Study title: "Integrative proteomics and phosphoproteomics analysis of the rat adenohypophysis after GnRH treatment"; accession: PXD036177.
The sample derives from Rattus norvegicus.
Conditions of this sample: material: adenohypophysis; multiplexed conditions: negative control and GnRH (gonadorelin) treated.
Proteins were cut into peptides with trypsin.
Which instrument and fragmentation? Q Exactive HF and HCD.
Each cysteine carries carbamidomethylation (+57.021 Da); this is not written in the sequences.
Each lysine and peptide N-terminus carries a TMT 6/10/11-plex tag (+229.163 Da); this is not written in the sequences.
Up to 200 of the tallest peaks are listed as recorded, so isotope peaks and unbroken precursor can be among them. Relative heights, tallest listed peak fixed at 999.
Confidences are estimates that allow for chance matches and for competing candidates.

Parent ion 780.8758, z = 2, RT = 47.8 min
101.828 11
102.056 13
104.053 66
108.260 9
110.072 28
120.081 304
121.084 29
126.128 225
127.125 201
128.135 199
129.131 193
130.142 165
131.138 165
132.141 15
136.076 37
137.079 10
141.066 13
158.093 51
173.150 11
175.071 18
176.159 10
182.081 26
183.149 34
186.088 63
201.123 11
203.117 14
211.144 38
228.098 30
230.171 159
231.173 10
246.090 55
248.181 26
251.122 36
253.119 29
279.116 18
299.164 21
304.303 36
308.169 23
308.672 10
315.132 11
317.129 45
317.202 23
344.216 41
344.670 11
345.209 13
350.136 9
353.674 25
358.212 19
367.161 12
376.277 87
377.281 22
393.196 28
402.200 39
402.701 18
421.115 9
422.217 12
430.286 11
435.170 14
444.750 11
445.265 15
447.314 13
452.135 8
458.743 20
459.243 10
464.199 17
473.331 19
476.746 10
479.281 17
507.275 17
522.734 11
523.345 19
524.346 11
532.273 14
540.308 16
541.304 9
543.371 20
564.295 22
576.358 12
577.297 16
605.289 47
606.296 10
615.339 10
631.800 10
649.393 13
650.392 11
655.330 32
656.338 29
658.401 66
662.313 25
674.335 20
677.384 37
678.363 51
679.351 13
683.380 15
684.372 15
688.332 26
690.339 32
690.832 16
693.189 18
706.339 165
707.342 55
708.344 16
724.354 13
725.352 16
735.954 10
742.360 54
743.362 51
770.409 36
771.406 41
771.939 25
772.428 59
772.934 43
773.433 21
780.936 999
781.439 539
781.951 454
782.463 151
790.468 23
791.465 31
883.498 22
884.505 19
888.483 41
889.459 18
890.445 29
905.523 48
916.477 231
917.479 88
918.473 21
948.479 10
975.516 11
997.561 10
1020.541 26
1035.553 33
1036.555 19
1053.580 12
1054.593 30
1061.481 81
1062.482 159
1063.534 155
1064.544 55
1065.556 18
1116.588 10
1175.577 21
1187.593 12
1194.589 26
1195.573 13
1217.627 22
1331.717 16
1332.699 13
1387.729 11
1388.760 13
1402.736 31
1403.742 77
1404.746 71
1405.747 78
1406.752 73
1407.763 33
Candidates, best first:
1) SQCTPLFMNAY (confidence 0.99)
Modified residues: only the fixed ones | Molecular formula: C66[13C]4H106N15[15N]O20S2 | Calculated mass: 1559.7315 Da | Intensity explained: 37% | Bond coverage: 9 of 10 | Protein: Methylthioribulose-1-phosphate dehydratase (Apip, D3ZUI1) | Protein positions: 94-104 | Taxon: Rattus norvegicus | Observed mass: 1559.737 Da | Peptide ends: one end was not made by the enzyme | Residues the ladder does not order: P5-L6
Annotated peaks:
imm. M 104.053
imm. F 120.081
imm. F M+1 121.084
reporter 126.128
reporter 127.125
reporter 128.135
reporter 129.131
reporter 130.142
reporter 131.138
reporter M+1 132.141
imm. Y 136.076
imm. Y M+1 137.079
y(1) 182.081
cleaved tag 230.171
cleaved tag M+1 231.173
y(2) 253.119
internal-MNA 317.129
b(1) 317.202
y(3)-NH3 350.136
internal-PLF 358.212
y(3) 367.161
b(2) 445.265
internal-FMNA 464.199
a(3) 577.297
b(3) 605.289
b(3) M+1 606.296
internal-PLFMNA 674.335
b(4)-H2O 688.332
b(4) 706.339
b(4) M+1 707.342
b(4) M+2 708.344
a(6) 888.483
b(6) 916.477
b(6) M+1 917.479
a(7) 1035.553
a(7) M+1 1036.555
b(7) 1063.534
b(7) M+1 1064.544
b(7) M+2 1065.556
b(8) 1194.589